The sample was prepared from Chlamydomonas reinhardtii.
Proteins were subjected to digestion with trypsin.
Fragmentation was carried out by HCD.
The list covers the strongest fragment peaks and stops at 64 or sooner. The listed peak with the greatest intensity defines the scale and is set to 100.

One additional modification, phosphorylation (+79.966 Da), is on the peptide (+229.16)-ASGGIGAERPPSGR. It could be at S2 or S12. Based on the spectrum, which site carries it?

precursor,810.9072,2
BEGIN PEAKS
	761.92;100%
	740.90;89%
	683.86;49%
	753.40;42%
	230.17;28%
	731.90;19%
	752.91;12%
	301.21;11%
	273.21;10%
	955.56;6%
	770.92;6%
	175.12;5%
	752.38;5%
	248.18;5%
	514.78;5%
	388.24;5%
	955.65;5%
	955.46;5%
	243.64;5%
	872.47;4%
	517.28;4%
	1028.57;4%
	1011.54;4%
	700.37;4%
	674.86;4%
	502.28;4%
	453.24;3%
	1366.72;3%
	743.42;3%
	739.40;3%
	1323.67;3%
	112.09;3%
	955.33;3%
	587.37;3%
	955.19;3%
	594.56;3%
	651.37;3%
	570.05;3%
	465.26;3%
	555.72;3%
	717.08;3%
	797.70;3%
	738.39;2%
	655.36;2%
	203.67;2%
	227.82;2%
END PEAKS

The signal assigned to b2 at 388.24, b9++ at 514.78 and b8 at 872.47 is compatible with S12 and not with S2. The position is S12, as in (+229.16)-ASGGIGAERPPS(+79.97)GR.

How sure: 99%
Fragment annotation:
761.92 → precursor-H3PO4++
230.17 → whole tag
301.21 → b1
273.21 → a1
175.12 → y1
514.78 → b9++
388.24 → b2
872.47 → b8
1028.57 → b9
1011.54 → b9-NH3
674.86 → b13-H3PO4++
502.28 → b4
743.42 → b7
112.09 → immonium R-NH3
651.37 → y6-H3PO4